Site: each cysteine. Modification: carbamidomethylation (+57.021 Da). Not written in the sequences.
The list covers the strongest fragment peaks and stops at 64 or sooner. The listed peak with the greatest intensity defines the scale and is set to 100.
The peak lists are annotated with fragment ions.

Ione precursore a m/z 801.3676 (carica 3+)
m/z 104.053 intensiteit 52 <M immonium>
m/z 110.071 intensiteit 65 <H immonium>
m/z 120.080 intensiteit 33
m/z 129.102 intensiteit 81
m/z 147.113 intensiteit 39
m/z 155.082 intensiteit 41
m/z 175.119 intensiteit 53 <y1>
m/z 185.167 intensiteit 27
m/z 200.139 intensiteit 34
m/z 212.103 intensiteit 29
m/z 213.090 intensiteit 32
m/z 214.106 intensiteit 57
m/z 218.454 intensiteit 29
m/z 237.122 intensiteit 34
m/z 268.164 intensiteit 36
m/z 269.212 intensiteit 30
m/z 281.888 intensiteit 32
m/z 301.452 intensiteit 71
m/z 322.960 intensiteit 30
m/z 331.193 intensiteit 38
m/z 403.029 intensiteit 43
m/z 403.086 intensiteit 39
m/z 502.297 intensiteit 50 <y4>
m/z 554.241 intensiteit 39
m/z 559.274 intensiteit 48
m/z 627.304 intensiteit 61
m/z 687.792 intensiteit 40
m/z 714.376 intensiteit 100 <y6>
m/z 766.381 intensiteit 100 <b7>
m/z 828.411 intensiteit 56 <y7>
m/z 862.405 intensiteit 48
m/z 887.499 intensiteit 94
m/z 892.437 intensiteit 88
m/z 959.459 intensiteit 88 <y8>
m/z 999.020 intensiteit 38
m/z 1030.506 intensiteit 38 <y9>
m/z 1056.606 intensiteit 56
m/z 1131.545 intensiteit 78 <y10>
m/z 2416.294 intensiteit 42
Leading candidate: SHSNQLVMDCVTAMNPDDVLR [0.90]
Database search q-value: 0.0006 | Precursor neutral mass: 2401.081 Da

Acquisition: Organism: Sus scrofa domesticus. The protease here was trypsin. Fragmentation was carried out by HCD, with Q Exactive HF as the instrument.